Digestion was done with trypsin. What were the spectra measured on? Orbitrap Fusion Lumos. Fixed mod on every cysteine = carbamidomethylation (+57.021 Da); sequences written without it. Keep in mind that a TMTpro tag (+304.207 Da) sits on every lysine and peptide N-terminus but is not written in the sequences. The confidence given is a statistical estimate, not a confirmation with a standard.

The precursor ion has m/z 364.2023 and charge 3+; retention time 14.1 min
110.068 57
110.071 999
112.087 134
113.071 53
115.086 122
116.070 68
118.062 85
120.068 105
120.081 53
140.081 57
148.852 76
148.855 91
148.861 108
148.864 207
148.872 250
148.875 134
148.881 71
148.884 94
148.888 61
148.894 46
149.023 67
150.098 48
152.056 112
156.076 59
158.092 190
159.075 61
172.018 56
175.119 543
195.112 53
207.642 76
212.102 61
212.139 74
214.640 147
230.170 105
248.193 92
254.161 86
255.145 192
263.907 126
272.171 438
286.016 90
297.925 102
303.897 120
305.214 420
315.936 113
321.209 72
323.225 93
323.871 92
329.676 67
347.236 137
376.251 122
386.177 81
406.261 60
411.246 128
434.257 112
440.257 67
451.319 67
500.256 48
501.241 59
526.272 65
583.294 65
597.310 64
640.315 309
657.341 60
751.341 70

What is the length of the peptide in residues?
Number of residues: 7.

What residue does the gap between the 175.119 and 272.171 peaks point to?
The residue matching the gap of 97.052 is proline (P), residue mass 97.053.

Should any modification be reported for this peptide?
No modifications to list.

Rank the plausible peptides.
EGGDRPR
Certainty: probable, 95%

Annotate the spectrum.
175.119: y1 | 272.171: y2 | 305.214: cleaved tag | 640.315: y6-NH3 | 255.145: y2-NH3 | 158.092: y1-NH3 | 214.640: y3^2 | 112.087: imm(R-NH3) | 411.246: y3-NH3 | 434.257: b1 | 254.161: y2-H2O | 386.177: internal-GGDR | 526.272: y4-NH3 | 583.294: y5-NH3 | 657.341: y6 | 406.261: a1

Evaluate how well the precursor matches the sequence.
With a calculated m/z of 364.2023, the error comes to -0.1 ppm.

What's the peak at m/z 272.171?
Identity of m/z 272.171: y2 - the last 2 residues (PR), charge 1+.

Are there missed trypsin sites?
None.